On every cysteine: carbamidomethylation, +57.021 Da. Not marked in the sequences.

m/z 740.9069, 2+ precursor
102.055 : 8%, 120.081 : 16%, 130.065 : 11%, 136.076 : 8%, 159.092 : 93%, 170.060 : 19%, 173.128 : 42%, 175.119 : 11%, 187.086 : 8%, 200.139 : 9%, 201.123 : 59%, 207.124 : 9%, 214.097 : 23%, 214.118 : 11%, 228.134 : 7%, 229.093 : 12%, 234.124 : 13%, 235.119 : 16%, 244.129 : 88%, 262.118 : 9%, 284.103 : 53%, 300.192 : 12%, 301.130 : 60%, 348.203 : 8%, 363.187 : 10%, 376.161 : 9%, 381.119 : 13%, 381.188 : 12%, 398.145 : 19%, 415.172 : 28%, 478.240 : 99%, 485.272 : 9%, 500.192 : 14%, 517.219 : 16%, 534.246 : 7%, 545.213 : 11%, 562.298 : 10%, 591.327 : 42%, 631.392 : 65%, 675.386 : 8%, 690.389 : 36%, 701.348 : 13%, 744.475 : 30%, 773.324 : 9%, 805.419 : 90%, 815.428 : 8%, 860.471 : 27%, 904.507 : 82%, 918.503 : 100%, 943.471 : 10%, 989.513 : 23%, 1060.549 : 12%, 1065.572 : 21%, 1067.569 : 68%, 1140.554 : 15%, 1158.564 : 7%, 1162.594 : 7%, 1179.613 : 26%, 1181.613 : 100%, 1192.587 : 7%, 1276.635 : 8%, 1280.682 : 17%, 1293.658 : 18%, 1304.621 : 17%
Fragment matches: 175.12 -> y1 | 631.39 -> y5 | 744.48 -> y6 | 904.51 -> y7 | 1067.57 -> y8 | 1181.61 -> y9 | 1280.68 -> y10 | 201.12 -> b2 | 300.19 -> b3 | 1060.55 -> b9 | 173.13 -> a2 | 120.08 -> immonium F | 136.08 -> immonium Y
First choice: SLVNYCLPIVFR [strong]
Mods: only the fixed ones | Error: +5.7 ppm | Intensity explained: 30% | Bond coverage: 8 of 11 | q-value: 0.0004 | Neutral mass: 1479.799 Da | Order taken from the database: S1-L2, P8-I9, V10-F11

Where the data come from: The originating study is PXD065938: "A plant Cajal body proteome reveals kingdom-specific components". Material from Nicotiana benthamiana was analysed. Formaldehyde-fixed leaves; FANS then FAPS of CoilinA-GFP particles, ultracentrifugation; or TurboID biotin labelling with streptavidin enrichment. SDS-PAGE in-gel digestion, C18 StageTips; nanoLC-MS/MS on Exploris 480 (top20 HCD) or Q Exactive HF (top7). Sample conditions: material: leaf nuclear fractions and isolated Cajal bodies; extract: fluorescence-activated sorted nuclei and particles, crosslink reversed; method: label-free, Orbitrap Exploris 480, top20 HCD; pooled peak list. Peptides were produced with trypsin as the protease. The peak lists were processed by MaxQuant, which moves fragments of known charge to their 1+ m/z.